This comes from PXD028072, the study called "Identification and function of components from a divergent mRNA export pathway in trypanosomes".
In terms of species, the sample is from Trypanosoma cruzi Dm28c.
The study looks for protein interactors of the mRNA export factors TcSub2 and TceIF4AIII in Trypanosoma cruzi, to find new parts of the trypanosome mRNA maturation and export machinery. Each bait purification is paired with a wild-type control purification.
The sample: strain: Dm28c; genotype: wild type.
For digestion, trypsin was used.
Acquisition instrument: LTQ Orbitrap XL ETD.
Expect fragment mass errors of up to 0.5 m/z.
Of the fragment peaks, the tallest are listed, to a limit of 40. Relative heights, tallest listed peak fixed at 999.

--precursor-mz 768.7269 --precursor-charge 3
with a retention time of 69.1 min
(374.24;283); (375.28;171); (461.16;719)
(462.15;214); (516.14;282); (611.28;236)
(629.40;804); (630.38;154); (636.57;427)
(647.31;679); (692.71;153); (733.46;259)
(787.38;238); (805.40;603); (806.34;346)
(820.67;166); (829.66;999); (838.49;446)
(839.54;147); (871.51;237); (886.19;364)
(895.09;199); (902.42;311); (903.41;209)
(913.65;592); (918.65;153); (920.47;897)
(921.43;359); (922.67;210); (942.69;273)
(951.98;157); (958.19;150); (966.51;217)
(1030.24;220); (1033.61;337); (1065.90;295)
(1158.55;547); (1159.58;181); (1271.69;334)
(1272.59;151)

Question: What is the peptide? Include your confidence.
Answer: MTGILIGDGTAQILDGTWSQAR
Probability correct: 99%

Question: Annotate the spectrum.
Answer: 374.24 y3, 461.16 y4, 462.15 y4 13C, 516.14 b11^2+ or b5, 611.28 b6-H2O, 629.40 b6, 630.38 b6 13C, 636.57 b13^2+, 647.31 y5, 692.71 b14^2+, 787.38 y7-H2O, 805.40 y7, 806.34 y7 13C, 820.67 b17-H2O^2+, 829.66 b17^2+, 838.49 y16^2+, 895.09 y17^2+, 902.42 y8-H2O, 913.65 b18-H2O^2+, 920.47 y8, 921.43 y8 13C, 942.69 y18-H2O^2+, 951.98 y18^2+, 1030.24 b20^2+, 1033.61 y9, 1065.90 b21^2+, 1158.55 b12, 1159.58 b12 13C, 1271.69 b13, 1272.59 b13 13C

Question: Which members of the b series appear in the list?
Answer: b6, b12, b13, b14, b17, b20 and b21.

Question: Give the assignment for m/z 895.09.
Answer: At m/z 895.09 the ion is y17^2+, which denotes the last 17 residues (IGDGTAQILDGTWSQAR), charge 2+.

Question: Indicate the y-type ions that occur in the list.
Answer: y3, y4, y5, y7, y8, y9, y16, y17 and y18.

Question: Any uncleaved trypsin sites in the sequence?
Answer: No site was missed.